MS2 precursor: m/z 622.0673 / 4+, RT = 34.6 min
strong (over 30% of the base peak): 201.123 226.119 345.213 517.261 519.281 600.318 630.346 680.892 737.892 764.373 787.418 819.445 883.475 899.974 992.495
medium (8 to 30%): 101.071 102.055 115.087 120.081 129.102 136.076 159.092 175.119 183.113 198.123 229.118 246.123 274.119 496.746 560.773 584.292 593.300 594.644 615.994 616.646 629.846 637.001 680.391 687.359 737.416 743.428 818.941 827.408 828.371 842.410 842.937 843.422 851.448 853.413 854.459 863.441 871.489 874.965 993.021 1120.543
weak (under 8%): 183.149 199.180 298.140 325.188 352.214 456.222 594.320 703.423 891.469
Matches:
#1 EVSWGQPQVTDASHLVVFCARR [0.90]
PTMs: none; Elemental formula: C109H169N33O32S; Calculated mass: 2484.2332 Da; Mass error: +2.8 ppm; Bonds covered: 7 of 21; Taxon: Akkermansia muciniphila; Measured neutral mass: 2484.240 Da; Residues the ladder does not order: E1-V2, S3-Q6, V9-T10, A12-R21
Peak identities: y(1) at 175.119; y(11)(2+) at 629.846; y(12)(2+) at 687.359; y(14)(2+) at 787.418; y(15)(2+) at 851.448; y(16)(2+) at 899.974; y(16)(3+) at 600.318; b(2) at 229.118; y(15)-17(2+) at 842.937; b(3)-18 at 298.140; a(1) at 102.055; a(2) at 201.123; int(PQV) at 325.188; Imm-Q at 101.071; Imm-F at 120.081; Imm-W at 159.092
Apparently also in the isolation window: YFRPAEVEQLLGDPTK (3+, m/z 621.66): y(3) at 345.213; y(5) at 517.261; y(6) at 630.346; y(7) at 743.428; b(6) at 764.373; b(7) at 863.441; y(8) at 871.489; b(9) at 1120.543

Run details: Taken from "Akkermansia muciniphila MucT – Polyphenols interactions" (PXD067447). Taxon: Akkermansia muciniphila ATCC BAA-835. Sample conditions: strain: MucT (ATCC BAA-835); material: cells; medium: basal medium; treatment: vehicle control; time: 21 h. enzyme=trypsin. Recorded with HCD fragmentation (instrument: Orbitrap Exploris 480).